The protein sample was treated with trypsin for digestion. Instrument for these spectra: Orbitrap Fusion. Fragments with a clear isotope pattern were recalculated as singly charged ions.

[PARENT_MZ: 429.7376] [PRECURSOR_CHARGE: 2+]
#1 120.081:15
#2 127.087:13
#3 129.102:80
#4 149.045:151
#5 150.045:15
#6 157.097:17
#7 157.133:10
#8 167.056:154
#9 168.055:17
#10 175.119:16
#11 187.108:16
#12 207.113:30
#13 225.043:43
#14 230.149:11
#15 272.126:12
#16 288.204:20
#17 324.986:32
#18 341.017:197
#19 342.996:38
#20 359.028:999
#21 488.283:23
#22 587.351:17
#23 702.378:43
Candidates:
1) GVDVAELR	90%
Mods: none
Molecular formula: C36H63N11O13
Theoretical neutral mass: 857.4607 Da
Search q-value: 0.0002
Measured neutral mass: 857.461 Da
Order not fixed by the main ion series: G1-V2, A5-E6
Identified fragments:
175.119 y1
288.204 y2
488.283 y4
587.351 y5
702.378 y6
157.097 b2
272.126 b3
129.102 a2